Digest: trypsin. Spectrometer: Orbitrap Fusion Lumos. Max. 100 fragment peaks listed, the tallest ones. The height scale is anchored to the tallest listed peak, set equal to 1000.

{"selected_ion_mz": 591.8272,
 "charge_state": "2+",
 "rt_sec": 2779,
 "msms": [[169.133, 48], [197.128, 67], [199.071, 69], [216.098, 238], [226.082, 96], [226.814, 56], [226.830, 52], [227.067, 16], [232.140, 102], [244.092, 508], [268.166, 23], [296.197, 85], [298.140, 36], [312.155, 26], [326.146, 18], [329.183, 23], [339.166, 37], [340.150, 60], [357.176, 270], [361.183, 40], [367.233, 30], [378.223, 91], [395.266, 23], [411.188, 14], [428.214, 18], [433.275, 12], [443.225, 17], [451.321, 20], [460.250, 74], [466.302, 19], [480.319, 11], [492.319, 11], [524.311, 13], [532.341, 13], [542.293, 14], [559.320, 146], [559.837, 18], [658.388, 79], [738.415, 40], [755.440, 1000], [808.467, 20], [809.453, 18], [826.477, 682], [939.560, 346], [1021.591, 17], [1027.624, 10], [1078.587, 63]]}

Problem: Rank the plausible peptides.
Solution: NEIAPVVVEGR [0.99]

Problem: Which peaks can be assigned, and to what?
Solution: y2 +GR = 232.14; y3 +E = 361.18; y4 +V = 460.25; y5 +V = 559.32; y6 +V = 658.39; y7 +P = 755.44; y7++ = 378.22; y8 +A = 826.48; y9 +I = 939.56; b2 +NE = 244.09; b3 +I = 357.18; b4 +A = 428.21; y4-NH3 = 443.23; y5-NH3 = 542.29; y7-NH3 = 738.42; y8-H2O = 808.47; y8-NH3 = 809.45; b2-H2O = 226.08; b2-NH3 = 227.07; b3-H2O = 339.17; b3-NH3 = 340.15; b4-NH3 = 411.19; a2 = 216.10; a3 = 329.18; PV-CO internal = 169.13; PV internal = 197.13; APV internal = 268.17; PVV internal = 296.20; APVV internal = 367.23; PVVV internal = 395.27; PVVVE internal = 524.31

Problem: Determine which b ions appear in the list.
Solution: b2, b3 and b4.

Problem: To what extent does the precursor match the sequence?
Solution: The m/z calculates to 591.8275, so the error is -0.5 ppm.